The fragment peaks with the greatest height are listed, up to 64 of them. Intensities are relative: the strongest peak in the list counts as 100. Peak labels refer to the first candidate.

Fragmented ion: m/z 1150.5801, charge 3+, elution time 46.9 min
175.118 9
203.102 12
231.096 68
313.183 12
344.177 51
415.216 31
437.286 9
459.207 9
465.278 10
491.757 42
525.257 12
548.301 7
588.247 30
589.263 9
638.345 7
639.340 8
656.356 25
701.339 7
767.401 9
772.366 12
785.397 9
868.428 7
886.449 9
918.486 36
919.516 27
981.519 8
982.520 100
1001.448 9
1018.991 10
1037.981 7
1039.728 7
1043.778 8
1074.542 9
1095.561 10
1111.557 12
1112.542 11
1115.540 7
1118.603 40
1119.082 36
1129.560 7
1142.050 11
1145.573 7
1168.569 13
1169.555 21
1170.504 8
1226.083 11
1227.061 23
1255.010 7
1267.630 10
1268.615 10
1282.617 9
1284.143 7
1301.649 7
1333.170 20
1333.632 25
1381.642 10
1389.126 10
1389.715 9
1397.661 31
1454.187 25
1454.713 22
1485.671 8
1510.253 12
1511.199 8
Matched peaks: y1 (175.118), y3 (459.207), y4 (588.247), y5 (701.339), y6 (772.366), y8 (982.520), y8++ (491.757), y9++ (548.301), y11 (1267.630), y18++ (1018.991), y20++ (1111.557), y21++ (1168.569), y22++ (1226.083), y23++ (1282.617), y24++ (1333.170), y25++ (1397.661), b2 (231.096), b3 (344.177), b4 (415.216), b6 (656.356), b7 (785.397), b8 (886.449), y19-NH3++ (1074.542), b5-H2O (525.257), b6-H2O (638.345), b6-NH3 (639.340), b7-H2O (767.401), b8-H2O (868.428), b9-H2O (981.519), b12-NH3 (1268.615), b22-NH3++ (1169.555), a2 (203.102), int. LAQ (313.183)
Possible identities: {"TELAQLETLDNGKPINETTNGDIPLAIEHM[+15.9949]R": "secure, 99%"}
Modifications: oxidation on M30
Chemical formula: C146H241N41O53S
Share of listed intensity explained: 60%
Bonds covered: 18 of 30
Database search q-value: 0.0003
Species: Bacillus subtilis
Measured neutral mass: 3448.718 Da

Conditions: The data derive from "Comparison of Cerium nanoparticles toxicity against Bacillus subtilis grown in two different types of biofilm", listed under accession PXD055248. This one is from Bacillus subtilis. The study compares the proteome of Bacillus subtilis grown in two biofilm modes, pellicle biofilm and swarming, and the bacterial response to cerium oxide and SiO2 nanoparticles at high and low concentrations in each mode. Shotgun proteomics was used to find differences linked to growth mode, such as sporulation, and to nanoparticle exposure, such as iron homeostasis. Sample conditions: strain: NCIB3610. Protein digestion was performed with trypsin. Acquisition was done on Q Exactive.